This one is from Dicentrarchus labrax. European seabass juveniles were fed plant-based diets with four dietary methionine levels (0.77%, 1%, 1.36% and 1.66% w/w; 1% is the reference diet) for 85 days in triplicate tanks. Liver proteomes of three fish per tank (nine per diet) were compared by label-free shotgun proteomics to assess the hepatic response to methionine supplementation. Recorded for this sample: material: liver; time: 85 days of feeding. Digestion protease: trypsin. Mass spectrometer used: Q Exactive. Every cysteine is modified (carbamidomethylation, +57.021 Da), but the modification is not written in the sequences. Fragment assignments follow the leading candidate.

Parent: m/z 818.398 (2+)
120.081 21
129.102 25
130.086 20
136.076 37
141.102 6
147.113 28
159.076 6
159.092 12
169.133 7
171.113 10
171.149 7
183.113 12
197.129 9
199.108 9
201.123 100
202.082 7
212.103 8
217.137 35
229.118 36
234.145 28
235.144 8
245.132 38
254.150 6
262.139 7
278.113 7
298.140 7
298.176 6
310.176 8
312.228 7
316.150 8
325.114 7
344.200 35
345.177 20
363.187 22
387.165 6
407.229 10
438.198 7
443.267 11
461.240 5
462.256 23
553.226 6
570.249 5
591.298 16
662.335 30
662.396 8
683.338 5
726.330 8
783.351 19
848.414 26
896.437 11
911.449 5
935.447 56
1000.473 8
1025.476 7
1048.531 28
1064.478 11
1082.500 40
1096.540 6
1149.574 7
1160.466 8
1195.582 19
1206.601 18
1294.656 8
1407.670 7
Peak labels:
- 147.113: y1
- 234.145: y2
- 363.187: y3
- 462.256: y4
- 591.298: y5
- 662.335: y6
- 848.414: y7
- 935.447: y8
- 1048.531: y9
- 1149.574: y10
- 1206.601: y11
- 1407.670: y13
- 229.118: b2
- 316.150: b3
- 129.102: y1-H2O
- 130.086: y1-NH3
- 345.177: y3-H2O
- 298.140: b3-H2O
- 570.249: b6-H2O
- 683.338: b7-H2O
- 201.123: a2
- 159.076: internal-GT
- 202.082: internal-SN
- 387.165: internal-WAE
- 159.092: imm W
First choice: DLSNGTLSWAEVESK - 0.99
Calculated monoisotopic mass: 1634.7788 Da | Cleavages seen: 13 of 14 | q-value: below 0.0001 | Measured neutral mass: 1634.781 Da